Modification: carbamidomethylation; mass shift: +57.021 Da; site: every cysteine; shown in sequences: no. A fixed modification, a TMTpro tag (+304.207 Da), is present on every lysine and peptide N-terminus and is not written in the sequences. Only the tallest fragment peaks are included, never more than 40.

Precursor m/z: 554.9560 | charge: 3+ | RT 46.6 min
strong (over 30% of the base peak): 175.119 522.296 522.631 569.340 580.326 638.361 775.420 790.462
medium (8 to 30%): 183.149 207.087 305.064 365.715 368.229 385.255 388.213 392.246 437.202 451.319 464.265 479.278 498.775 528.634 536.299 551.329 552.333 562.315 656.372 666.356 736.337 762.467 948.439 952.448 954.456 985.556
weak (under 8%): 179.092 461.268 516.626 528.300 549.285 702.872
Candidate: SSTPLHS[Phospho]PSPIR, 99%
Modified residues: phosphorylation on S7 | Matched intensity: 81% | Bond coverage: 8 of 11 | Protein match: BAG family molecular chaperone regulator 3 (BAG3, O95817) | Observed mass: 1661.846 Da
What each peak is: {"175.119": "y1", "385.255": "y3", "569.340": "y5", "736.337": "y6", "437.202": "y7++", "392.246": "b1", "479.278": "b2", "580.326": "b3", "790.462": "b5", "464.265": "b6++", "368.229": "y3-NH3", "551.329": "y5-H2O", "638.361": "y6-H3PO4", "775.420": "y7-H3PO4", "388.213": "y7-H3PO4++", "985.556": "y9-H3PO4", "461.268": "b2-H2O", "562.315": "b3-H2O", "498.775": "b7-H3PO4++", "552.333": "a3", "762.467": "a5", "522.296": "precursor-H3PO4+++", "549.285": "precursor-NH3+++", "305.064": "internal-HS[Phospho]", "522.631": "precursor-H3PO4+++ M+1"}

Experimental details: The sample was prepared from Homo sapiens. SDS lysis, reduction/alkylation, methanol/chloroform precipitation, Lys-C/trypsin digestion, Fe-NTA phosphopeptide enrichment, TMTpro 18plex labelling, high-pH reversed-phase fractionation into 24 fractions, LC-MS/MS on Orbitrap Ascend. Sample conditions: run type: fraction series; extract: Fe-NTA phosphopeptide enrichment; fraction: 4. The enzyme used for digestion was trypsin. Instrument used: Orbitrap Ascend. Fragmentation used: HCD.